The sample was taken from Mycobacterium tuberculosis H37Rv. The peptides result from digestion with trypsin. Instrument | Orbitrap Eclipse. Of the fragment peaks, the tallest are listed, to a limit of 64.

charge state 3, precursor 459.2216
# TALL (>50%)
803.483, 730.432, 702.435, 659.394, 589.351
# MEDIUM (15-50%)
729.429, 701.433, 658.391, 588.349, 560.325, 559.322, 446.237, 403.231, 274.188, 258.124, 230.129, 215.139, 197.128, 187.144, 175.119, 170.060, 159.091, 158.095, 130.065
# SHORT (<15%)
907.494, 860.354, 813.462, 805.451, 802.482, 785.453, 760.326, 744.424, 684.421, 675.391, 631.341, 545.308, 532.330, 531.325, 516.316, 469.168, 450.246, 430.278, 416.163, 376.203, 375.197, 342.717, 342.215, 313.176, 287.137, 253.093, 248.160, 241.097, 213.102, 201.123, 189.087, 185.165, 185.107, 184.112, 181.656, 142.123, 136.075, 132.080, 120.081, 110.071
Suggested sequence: SEDHYLDIEVR
P(correct): 0.90
Could also be: none
PTMs: none
Molecular formula: C59H90N16O22
Calculated mass: 1374.6416 Da
Precursor error: +1.0 ppm
Explained intensity: 14%
Taxon: Mycobacterium tuberculosis
Precursor neutral mass: 1374.643 Da
Residues whose order the peaks leave open: S1-H4
Assignments: H immonium 110.071; Y immonium 136.075; y1-NH3 158.095; y1 175.119; a2 189.087; y2 274.188; y3 403.231; b4 469.168; y4 516.316; y5 631.341; y6 744.424; y7 907.494
Another precursor seems to contribute: ITLGTALAR, charge 2, m/z 458.29; its peaks: b2 215.139; y4 430.278; y5 531.325; y6 588.349; y7 701.433; y8 802.482